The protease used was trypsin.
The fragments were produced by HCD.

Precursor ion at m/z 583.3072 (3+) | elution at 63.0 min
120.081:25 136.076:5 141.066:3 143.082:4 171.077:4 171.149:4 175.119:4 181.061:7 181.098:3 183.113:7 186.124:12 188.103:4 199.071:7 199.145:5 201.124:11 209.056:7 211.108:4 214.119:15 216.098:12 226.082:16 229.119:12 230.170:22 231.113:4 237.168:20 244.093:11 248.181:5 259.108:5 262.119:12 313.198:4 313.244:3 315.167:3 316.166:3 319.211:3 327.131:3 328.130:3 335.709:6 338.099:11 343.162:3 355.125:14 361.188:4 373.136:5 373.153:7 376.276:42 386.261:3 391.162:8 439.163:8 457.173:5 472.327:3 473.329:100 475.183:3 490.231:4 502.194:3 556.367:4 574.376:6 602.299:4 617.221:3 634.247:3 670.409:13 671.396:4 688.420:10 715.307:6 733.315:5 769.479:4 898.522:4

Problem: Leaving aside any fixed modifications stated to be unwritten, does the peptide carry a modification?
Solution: Yes. Modification list: a TMT 6/10/11-plex tag on K13.

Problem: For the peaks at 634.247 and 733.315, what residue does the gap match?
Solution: The difference is 99.068, which corresponds to valine (V), residue mass 99.068.

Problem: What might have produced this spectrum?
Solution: ENEFNVVEVNTPK(tmt) [99%]

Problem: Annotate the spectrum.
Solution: imm. F 120.081, int VV-CO 171.149, int NV-CO 186.124, int VV 199.145, int VE-CO 201.124, int VE-H2O 211.108, int NV 214.119, a2+ 216.098, b2-H2O+ 226.082, int VE 229.119, tag ion 230.170, y2++ 237.168, b2+ 244.093, int FN 262.119, int VNT 315.167, y4-H2O++ 335.709, int EVN 343.162, b3-H2O+ 355.125, int FNV 361.188, b3+ 373.136, int NEF-H2O 373.153, y1+ 376.276, int NEF 391.162, y2+ 473.329, int EFNV 490.231, b4-H2O+ 502.194, y3-H2O+ 556.367, y3+ 574.376, b5-NH3+ 617.221, b5+ 634.247, y4-H2O+ 670.409, y4-NH3+ 671.396, y4+ 688.420, b6-H2O+ 715.307, b6+ 733.315, y5-H2O+ 769.479, y6-H2O+ 898.522